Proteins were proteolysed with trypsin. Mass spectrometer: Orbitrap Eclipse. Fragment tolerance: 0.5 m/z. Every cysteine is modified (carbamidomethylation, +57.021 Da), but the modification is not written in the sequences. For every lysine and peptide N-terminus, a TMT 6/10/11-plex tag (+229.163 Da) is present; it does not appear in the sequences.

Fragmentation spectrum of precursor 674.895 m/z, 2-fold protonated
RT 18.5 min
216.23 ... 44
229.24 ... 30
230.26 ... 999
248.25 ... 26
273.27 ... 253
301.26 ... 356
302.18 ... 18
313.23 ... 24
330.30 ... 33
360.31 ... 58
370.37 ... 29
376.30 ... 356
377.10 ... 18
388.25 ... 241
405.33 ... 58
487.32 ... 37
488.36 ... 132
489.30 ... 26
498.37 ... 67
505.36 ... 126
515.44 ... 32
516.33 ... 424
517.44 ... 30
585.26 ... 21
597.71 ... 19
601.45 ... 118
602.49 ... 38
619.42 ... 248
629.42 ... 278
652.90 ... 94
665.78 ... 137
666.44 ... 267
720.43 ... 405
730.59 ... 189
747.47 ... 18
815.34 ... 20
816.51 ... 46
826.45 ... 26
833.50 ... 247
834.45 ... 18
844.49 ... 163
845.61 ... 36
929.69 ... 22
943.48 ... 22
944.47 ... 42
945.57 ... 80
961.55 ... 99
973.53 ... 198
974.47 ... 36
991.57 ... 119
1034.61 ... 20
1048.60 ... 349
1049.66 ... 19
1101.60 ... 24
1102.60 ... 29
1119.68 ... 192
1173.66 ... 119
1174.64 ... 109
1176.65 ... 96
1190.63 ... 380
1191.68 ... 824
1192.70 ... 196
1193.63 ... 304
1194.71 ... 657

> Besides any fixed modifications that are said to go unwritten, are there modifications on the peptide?
No modifications to list.

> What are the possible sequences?
1) ASQLTNEK (confident, 99%)

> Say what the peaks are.
  273.27 a1+
  301.26 b1+
  360.31 a2+
  370.37 b2-H2O+
  376.30 y1+
  377.10 y1+ isotope
  388.25 b2+
  487.32 y2-H2O+
  488.36 a3+ or y2-NH3+
  498.37 b3-H2O+
  505.36 y2+
  516.33 b3+
  517.44 b3+ isotope
  601.45 a4+ or y3-H2O+
  619.42 y3+
  629.42 b4+
  665.78 precursor-H2O++
  720.43 y4+
  730.59 b5+
  826.45 b6-H2O+
  833.50 y5+
  834.45 y5+ isotope
  844.49 b6+
  845.61 b6+ isotope
  943.48 y6-H2O+
  944.47 y6-NH3+
  945.57 a7+
  961.55 y6+
  973.53 b7+
  974.47 b7+ isotope
  1048.60 y7+
  1049.66 y7+ isotope

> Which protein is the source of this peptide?
Alkaline phosphatase (Alpi, F8VPQ6), residues 361 to 368.

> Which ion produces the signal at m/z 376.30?
At m/z 376.30 the ion is y1+, which denotes the last residue (K), charge 1+.

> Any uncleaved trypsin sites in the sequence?
It has none.

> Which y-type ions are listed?
y1, y2, y3, y4, y5, y6 and y7.